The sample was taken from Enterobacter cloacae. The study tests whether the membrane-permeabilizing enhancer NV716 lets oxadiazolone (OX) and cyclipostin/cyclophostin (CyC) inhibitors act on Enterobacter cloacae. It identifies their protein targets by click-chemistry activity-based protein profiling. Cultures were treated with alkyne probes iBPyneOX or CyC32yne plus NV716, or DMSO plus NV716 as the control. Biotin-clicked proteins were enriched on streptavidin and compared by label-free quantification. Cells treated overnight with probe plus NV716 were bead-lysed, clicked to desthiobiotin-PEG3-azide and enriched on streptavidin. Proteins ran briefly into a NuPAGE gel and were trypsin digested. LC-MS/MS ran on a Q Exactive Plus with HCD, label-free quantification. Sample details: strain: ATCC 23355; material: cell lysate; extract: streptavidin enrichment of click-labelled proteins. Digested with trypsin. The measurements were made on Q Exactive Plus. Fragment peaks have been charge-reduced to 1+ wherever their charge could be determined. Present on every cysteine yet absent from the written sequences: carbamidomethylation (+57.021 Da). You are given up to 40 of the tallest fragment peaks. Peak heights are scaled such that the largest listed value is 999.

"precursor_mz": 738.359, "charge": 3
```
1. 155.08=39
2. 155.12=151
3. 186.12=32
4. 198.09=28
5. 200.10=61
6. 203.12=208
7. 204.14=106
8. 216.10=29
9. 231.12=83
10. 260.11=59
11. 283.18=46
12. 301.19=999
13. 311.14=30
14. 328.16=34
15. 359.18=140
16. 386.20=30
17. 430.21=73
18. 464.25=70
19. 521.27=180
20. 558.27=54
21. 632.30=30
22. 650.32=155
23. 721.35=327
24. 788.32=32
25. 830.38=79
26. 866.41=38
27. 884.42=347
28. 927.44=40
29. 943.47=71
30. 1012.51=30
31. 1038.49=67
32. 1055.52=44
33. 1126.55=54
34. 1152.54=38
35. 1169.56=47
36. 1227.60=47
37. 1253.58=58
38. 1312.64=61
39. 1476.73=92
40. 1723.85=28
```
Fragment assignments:
155.08 → internal-PG
186.12 → y2-18
198.09 → internal-SQ-18
200.10 → internal-QA
203.12 → a2
204.14 → y2
216.10 → internal-SQ
231.12 → b2
260.11 → internal-MQ
283.18 → y3-18
301.19 → y3
328.16 → internal-QAQ
359.18 → b3
386.20 → internal-GSQL
430.21 → b4
464.25 → y4
521.27 → y5
558.27 → b5
632.30 → y6-18
650.32 → y6
721.35 → y7
830.38 → b8
866.41 → y8-18
884.42 → y8
943.47 → b9
1038.49 → y9-17
1055.52 → y9
1152.54 → y10-17
1169.56 → y10
1253.58 → y11-17
1312.64 → b12-17
Call: VMQAQGSQLTNK(carb)YAEGYPGK - 90%
Modifications: carbamylation on K12 | Calculated mass: 2212.0583 Da | Explained intensity: 88% | Bond coverage: 15 of 19 | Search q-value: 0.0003